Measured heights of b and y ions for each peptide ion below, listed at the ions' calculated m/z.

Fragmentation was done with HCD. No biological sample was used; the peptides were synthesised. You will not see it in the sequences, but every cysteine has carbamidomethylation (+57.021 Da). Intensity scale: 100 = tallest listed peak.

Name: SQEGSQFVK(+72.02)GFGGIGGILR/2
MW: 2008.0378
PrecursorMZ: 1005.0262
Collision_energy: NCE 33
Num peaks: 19
175.119 38 y1
216.098 38 b2
288.203 13 y2
345.140 8 b3
402.162 8 b4
515.330 22 y5
628.414 5 y6
685.436 10 y7
742.457 32 y8
764.321 6 b7
889.525 17 y9
946.547 100 y10
1146.663 97 y11
1245.731 42 y12
1392.800 36 y13
1520.858 10 y14
1607.890 10 y15
1664.912 14 y16
1793.954 6 y17

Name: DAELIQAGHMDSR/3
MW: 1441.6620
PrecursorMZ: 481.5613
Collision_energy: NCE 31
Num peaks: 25
175.119 27 y1
187.071 100 b2
262.151 100 y2
316.114 46 b3
323.142 13 y5++
351.653 9 y6++
387.172 14 y7++
429.198 16 b4
451.201 28 y8++
507.743 38 y9++
542.282 1 b5
564.285 17 y10++
591.266 4 b11++
628.806 25 y11++
645.277 9 y5
664.325 2 y12++
670.341 3 b6
702.299 36 y6
741.378 1 b7
773.336 50 y7
798.399 1 b8
901.394 34 y8
935.458 1 b9
1014.479 3 y9
1127.563 1 y10

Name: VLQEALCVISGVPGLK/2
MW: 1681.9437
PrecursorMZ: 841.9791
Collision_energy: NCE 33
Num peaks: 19
147.113 9 y1
213.160 8 b2
260.197 3 y2
317.218 4 y3
341.218 6 b3
414.271 100 y4
470.261 5 b4
513.340 3 y5
541.298 6 b5
570.361 9 y6
654.382 3 b6
657.393 17 y7
770.477 15 y8
814.413 2 b7
869.545 10 y9
1029.576 20 y10
1142.660 14 y11
1213.697 10 y12
1342.740 6 y13

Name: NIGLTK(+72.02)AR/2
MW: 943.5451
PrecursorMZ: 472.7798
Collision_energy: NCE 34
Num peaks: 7
175.119 100 y1
228.134 25 b2
246.156 46 y2
285.156 6 b3
547.320 14 y4
660.404 3 y5
717.425 30 y6

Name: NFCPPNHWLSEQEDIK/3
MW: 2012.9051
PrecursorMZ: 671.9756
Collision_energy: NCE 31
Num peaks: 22
147.113 87 y1
260.197 66 y2
262.119 44 b2
375.224 16 y3
422.149 37 b3
481.245 1 y8++
504.266 27 y4
527.222 3 b8++
574.285 9 y9++
583.764 5 b9++
632.325 7 y5
642.815 11 y10++
699.836 3 y11++
748.362 6 y12++
761.368 5 y6
796.889 100 y13++
848.400 34 y7
876.904 14 y14++
961.484 13 y8
1147.563 16 y9
1284.622 5 y10
1398.665 5 y11

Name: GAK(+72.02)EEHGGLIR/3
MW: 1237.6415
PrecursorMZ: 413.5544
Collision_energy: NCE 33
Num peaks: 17
129.066 14 b2
175.119 28 y1
288.203 6 y2
326.698 49 y6++
329.182 9 b3
362.667 1 b6++
391.219 7 y7++
401.287 3 y3
455.741 14 y8++
458.225 1 b4
458.309 18 y4
476.230 2 b9++
515.330 100 y5
555.799 33 y9++
652.389 38 y6
781.432 26 y7
910.474 19 y8